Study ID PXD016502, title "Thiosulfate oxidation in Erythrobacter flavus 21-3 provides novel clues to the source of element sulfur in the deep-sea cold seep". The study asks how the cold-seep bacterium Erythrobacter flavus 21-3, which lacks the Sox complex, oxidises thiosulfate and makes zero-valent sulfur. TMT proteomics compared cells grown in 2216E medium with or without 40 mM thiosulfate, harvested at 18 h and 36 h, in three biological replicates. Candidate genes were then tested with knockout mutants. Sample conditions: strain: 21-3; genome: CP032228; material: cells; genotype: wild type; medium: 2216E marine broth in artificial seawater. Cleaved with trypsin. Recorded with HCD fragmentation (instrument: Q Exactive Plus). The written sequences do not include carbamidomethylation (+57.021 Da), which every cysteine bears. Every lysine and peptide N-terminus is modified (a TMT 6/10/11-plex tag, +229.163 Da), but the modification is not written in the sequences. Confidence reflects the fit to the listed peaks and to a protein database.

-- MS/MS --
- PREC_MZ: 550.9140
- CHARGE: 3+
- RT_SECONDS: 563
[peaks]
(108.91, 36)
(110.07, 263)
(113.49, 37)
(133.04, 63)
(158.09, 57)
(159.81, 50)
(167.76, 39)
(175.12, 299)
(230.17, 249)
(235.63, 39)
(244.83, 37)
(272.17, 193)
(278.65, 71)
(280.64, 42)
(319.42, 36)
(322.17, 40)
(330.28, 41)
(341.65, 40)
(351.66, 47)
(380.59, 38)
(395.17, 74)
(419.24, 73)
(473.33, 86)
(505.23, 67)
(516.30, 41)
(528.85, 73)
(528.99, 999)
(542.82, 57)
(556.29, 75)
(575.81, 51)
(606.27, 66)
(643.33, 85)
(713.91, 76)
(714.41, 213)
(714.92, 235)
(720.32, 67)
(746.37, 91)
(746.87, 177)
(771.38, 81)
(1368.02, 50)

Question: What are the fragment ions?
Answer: y1 +R (175.12); y2 +P (272.17); y3 +F (419.24); y4 +H (556.29); y4^2+ (278.65); y5 +S (643.33); y5^2+ (322.17); y7 +GA (771.38); b2 +DC (505.23); b3 +T (606.27); b4 +N (720.32); y1-17 (158.09); H immonium (110.07); C(cam) immonium (133.04); tag ion (230.17)

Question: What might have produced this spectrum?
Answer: DCTNCGASHFPR [99%]

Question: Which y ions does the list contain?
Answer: y1, y2, y3, y4, y5 and y7.